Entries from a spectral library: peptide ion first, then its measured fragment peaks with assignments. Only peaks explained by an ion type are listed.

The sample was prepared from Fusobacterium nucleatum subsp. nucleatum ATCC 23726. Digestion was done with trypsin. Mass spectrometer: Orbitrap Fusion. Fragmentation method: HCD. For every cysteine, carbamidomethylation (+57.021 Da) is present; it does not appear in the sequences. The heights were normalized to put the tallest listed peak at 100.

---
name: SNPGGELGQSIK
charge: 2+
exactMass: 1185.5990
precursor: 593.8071
ms2:
  - [129.102, 25, "y1-18"]
  - [130.086, 12, "y1-17"]
  - [147.113, 47, "y1"]
  - [174.088, 2, "a2"]
  - [185.056, 5, "b2-17"]
  - [202.083, 10, "b2"]
  - [212.103, 4, "internal PGG"]
  - [242.187, 12, "y2-18"]
  - [243.171, 2, "y2-17"]
  - [260.197, 100, "y2"]
  - [282.109, 3, "b3-17"]
  - [339.130, 2, "b4-17"]
  - [341.146, 8, "internal PGGE"]
  - [347.230, 5, "y3"]
  - [454.231, 4, "internal PGGEL"]
  - [475.289, 2, "y4"]
  - [493.271, 27, "y10^2+"]
  - [532.310, 11, "y5"]
  - [645.395, 10, "y6"]
  - [774.439, 2, "y7"]
  - [831.459, 12, "y8"]
  - [888.480, 31, "y9"]
  - [985.533, 15, "y10"]
Assignment confidence: 0.99

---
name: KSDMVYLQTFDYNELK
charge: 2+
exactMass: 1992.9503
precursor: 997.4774
ms2:
  - [260.197, 91, "y2"]
  - [313.151, 42, "b3-18"]
  - [331.162, 57, "b3"]
  - [334.107, 65, "internal SDM"]
  - [346.143, 27, "internal DMV"]
  - [357.178, 39, "internal NEL"]
  - [364.151, 27, "internal TFD"]
  - [371.229, 42, "y3-18"]
  - [377.182, 40, "internal QTF"]
  - [389.241, 30, "y3"]
  - [407.157, 56, "internal YNE"]
  - [433.176, 46, "internal SDMV"]
  - [462.203, 39, "b4"]
  - [485.273, 52, "y4-18"]
  - [503.284, 74, "y4"]
  - [533.276, 94, "a5"]
  - [543.261, 29, "b5-18"]
  - [561.271, 100, "b5"]
  - [666.347, 94, "y5"]
  - [696.341, 37, "a6"]
  - [724.335, 62, "b6"]
  - [781.372, 54, "y6"]
  - [837.417, 45, "b7"]
  - [928.444, 42, "y7"]
  - [1029.490, 72, "y8"]
  - [1140.528, 58, "y9-17"]
  - [1157.546, 42, "y9"]
  - [1270.630, 60, "y10"]
  - [1328.626, 36, "b11"]
  - [1433.695, 89, "y11"]
Assignment confidence: 0.90

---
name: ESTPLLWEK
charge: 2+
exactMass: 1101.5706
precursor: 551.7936
ms2:
  - [129.102, 63, "y1-18"]
  - [130.087, 38, "y1-17"]
  - [147.113, 77, "y1"]
  - [159.092, 17, "immonium W"]
  - [183.150, 57, "internal PL-28"]
  - [189.087, 18, "a2"]
  - [199.072, 46, "b2-18"]
  - [211.145, 62, "internal PL"]
  - [217.082, 11, "b2"]
  - [258.145, 43, "y2-18"]
  - [272.176, 11, "internal LW-28"]
  - [276.156, 38, "y2"]
  - [300.120, 13, "b3-18"]
  - [300.172, 22, "internal LW"]
  - [316.130, 20, "internal WE"]
  - [324.229, 51, "internal PLL"]
  - [393.233, 53, "y6^2+"]
  - [397.172, 18, "b4-18"]
  - [429.214, 11, "internal LWE"]
  - [434.751, 10, "y7-18^2+"]
  - [462.236, 100, "y3"]
  - [510.308, 16, "internal PLLW"]
  - [575.320, 92, "y4"]
  - [639.351, 17, "internal PLLWE"]
  - [688.404, 59, "y5"]
  - [785.457, 94, "y6"]
Assignment confidence: 0.99

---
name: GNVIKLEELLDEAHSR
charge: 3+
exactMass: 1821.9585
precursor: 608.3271
ms2:
  - [155.045, 10, "b2-17"]
  - [172.072, 45, "b2"]
  - [175.119, 12, "y1"]
  - [199.181, 12, "internal LL-28"]
  - [200.109, 6, "y3^2+"]
  - [201.124, 5, "internal LD-28"]
  - [209.104, 5, "internal AH"]
  - [215.139, 8, "internal LE-28"]
  - [217.082, 5, "internal DE-28"]
  - [227.176, 4, "internal LL"]
  - [229.119, 6, "internal LD"]
  - [235.628, 5, "y4^2+"]
  - [242.187, 9, "internal IK"]
  - [243.134, 8, "internal LE"]
  - [243.146, 8, "a3"]
  - [245.077, 7, "internal DE"]
  - [259.093, 4, "internal EE"]
  - [262.152, 18, "y2"]
  - [271.141, 37, "b3"]
  - [291.144, 8, "y5-18^2+"]
  - [357.663, 8, "y6^2+"]
  - [372.178, 12, "internal LEE"]
  - [382.184, 5, "y3-17"]
  - [384.225, 9, "b4"]
  - [399.211, 21, "y3"]
  - [414.205, 5, "y7^2+"]
  - [453.174, 4, "internal DEAH"]
  - [470.248, 39, "y4"]
  - [485.263, 5, "internal LEEL"]
  - [500.273, 10, "internal KLEE"]
  - [581.281, 11, "y5-18"]
  - [599.291, 49, "y5"]
  - [625.405, 10, "b6"]
  - [696.308, 5, "y6-18"]
  - [697.293, 9, "y6-17"]
  - [714.318, 100, "y6"]
  - [720.380, 9, "y12^2+"]
  - [754.447, 11, "b7"]
  - [827.403, 47, "y7"]
  - [866.467, 4, "b8-17"]
  - [883.490, 27, "b8"]
  - [940.487, 17, "y8"]
  - [996.574, 11, "b9"]
  - [1051.519, 4, "y9-18"]
  - [1069.529, 12, "y9"]
  - [1180.560, 4, "y10-18"]
  - [1198.571, 15, "y10"]
  - [1311.655, 12, "y11"]
Assignment confidence: 0.99

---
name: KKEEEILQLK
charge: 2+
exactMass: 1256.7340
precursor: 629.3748
ms2:
  - [129.102, 100, "y1-18"]
  - [130.086, 19, "y1-17"]
  - [147.113, 45, "y1"]
  - [215.139, 6, "internal EI-28"]
  - [227.176, 5, "internal IL"]
  - [240.135, 6, "internal KE-18"]
  - [240.171, 6, "b2-17"]
  - [242.150, 18, "internal LQ"]
  - [242.187, 7, "y2-18"]
  - [243.134, 5, "internal EI"]
  - [257.198, 14, "b2"]
  - [258.145, 5, "internal KE"]
  - [259.093, 7, "internal EE"]
  - [260.197, 35, "y2"]
  - [355.235, 7, "internal ILQ"]
  - [368.230, 6, "b3-18"]
  - [370.125, 6, "internal EEE-18"]
  - [370.246, 12, "y3-18"]
  - [371.229, 20, "y3-17"]
  - [372.177, 7, "internal EEI"]
  - [388.136, 15, "internal EEE"]
  - [388.256, 14, "y3"]
  - [501.220, 9, "internal EEEI"]
  - [501.341, 23, "y4"]
  - [556.815, 5, "y9-17^2+"]
  - [565.328, 16, "y9^2+"]
  - [614.425, 10, "y5"]
  - [620.862, 7, "parent-17^2+"]
  - [644.327, 8, "b5"]
  - [729.416, 5, "a6"]
  - [740.385, 5, "b6-17"]
  - [743.469, 10, "y6"]
  - [757.411, 21, "b6"]
  - [870.490, 15, "b7"]
  - [872.509, 16, "y7"]
  - [981.532, 5, "b8-17"]
  - [983.543, 13, "y8-18"]
  - [998.554, 18, "b8"]
  - [1001.554, 44, "y8"]
  - [1111.636, 6, "b9"]
  - [1129.648, 23, "y9"]
Assignment confidence: 0.99

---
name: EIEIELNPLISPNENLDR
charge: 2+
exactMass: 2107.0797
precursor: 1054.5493
ms2:
  - [175.119, 23, "y1"]
  - [183.113, 3, "internal IS-18"]
  - [183.149, 4, "internal PL-28"]
  - [199.180, 6, "internal LI-28"]
  - [201.124, 4, "internal IS"]
  - [211.144, 7, "internal PL"]
  - [212.103, 5, "internal NP"]
  - [215.139, 31, "a2"]
  - [225.124, 20, "b2-18"]
  - [227.176, 4, "internal LI"]
  - [228.134, 5, "internal LN"]
  - [243.134, 43, "b2"]
  - [244.092, 3, "internal NE"]
  - [324.229, 3, "internal PLI"]
  - [325.188, 5, "internal LNP"]
  - [339.167, 5, "internal ELN-18"]
  - [354.166, 29, "b3-18"]
  - [356.218, 8, "internal IEI"]
  - [357.177, 7, "internal ELN"]
  - [372.177, 42, "b3"]
  - [457.267, 4, "a4"]
  - [467.251, 12, "b4-18"]
  - [485.261, 16, "b4"]
  - [517.274, 10, "y4"]
  - [586.309, 4, "a5"]
  - [596.294, 6, "b5-18"]
  - [614.304, 12, "b5"]
  - [727.388, 4, "b6"]
  - [840.387, 4, "y7-17"]
  - [857.413, 32, "y7"]
  - [926.434, 4, "y8-18"]
  - [927.424, 7, "y8-17"]
  - [944.445, 79, "y8"]
  - [1057.531, 20, "y9"]
  - [1170.610, 7, "y10"]
  - [1249.654, 3, "y11-18"]
  - [1250.645, 7, "y11-17"]
  - [1267.665, 100, "y11"]
  - [1364.685, 6, "y12-17"]
  - [1381.708, 32, "y12"]
  - [1494.790, 14, "y13"]
  - [1623.836, 6, "y14"]
  - [1624.837, 8, "y14 isotope"]
Assignment confidence: 0.99